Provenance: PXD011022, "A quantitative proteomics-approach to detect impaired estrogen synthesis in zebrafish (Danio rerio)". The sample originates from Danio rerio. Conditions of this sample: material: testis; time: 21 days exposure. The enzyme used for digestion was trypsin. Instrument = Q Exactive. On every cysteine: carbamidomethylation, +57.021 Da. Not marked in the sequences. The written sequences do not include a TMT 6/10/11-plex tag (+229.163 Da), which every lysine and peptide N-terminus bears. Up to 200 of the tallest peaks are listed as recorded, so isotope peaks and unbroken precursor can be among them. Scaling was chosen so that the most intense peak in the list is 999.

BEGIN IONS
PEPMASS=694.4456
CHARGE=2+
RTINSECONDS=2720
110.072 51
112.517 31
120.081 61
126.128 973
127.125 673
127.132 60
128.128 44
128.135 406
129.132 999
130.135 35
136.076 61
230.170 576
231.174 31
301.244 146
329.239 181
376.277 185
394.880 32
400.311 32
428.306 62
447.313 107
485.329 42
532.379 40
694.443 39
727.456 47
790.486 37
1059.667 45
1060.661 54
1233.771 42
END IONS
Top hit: VVGLETIAK
Chance of being right: 0.99
Molecular formula: C58[13C]8H116N12[15N]2O17
Matched intensity: 92%
Backbone bonds with an ion: 7 of 8
Order not fixed by the main ion series: T6-I7
Annotation: 126.128 = reporter, 127.125 = reporter, 127.132 = reporter, 128.128 = reporter, 128.135 = reporter, 129.132 = reporter, 130.135 = reporter, 230.170 = cleaved tag, 231.174 = cleaved tag isotope, 301.244 = a1, 329.239 = b1, 376.277 = y1, 400.311 = a2, 428.306 = b2, 447.313 = y2, 485.329 = b3, 727.456 = b5, 790.486 = y5, 1059.667 = y8